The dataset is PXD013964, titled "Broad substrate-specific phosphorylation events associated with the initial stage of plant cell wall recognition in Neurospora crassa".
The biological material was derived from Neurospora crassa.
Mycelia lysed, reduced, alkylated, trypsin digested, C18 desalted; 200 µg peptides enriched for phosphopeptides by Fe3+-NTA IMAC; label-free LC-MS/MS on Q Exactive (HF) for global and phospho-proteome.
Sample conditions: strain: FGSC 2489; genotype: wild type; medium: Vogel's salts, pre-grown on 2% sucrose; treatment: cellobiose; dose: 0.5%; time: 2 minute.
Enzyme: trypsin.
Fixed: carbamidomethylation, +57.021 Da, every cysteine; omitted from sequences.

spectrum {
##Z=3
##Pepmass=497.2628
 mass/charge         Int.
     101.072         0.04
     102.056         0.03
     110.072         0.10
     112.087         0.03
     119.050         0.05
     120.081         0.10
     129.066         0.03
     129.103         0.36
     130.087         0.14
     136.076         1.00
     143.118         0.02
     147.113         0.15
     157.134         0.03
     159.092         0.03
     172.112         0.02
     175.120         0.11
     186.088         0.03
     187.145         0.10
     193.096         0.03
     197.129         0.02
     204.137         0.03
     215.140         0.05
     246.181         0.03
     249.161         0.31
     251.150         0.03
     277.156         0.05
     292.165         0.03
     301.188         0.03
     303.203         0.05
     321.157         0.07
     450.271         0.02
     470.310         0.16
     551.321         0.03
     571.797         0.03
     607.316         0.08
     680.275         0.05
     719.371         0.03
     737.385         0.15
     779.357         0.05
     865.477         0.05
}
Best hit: YLAGGYKGETFGVK (99%)
PTMs: none; Calculated mass: 1488.7613 Da; Mass error: +3.5 ppm; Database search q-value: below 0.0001; Protein match: Isoflavone reductase (NCU07167, Q1K5W9); Measured neutral mass: 1488.767 Da; Order not shown by the fragments: Y1-L2, G4-Y6, G8-E9
Peak labels:
  101.072 int(AG-CO)
  102.056 immonium E
  120.081 immonium F
  129.066 int(AG)
  129.103 y1-H2O
  130.087 y1-NH3
  136.076 immonium Y
  147.113 y1
  186.088 int(AGG)
  246.181 y2
  249.161 a2
  277.156 b2
  292.165 int(YK)
  303.203 y3
  450.271 y4
  551.321 y5
  571.797 y11 2+
  607.316 y12 2+
  719.371 y7-H2O
  737.385 y7
  865.477 y8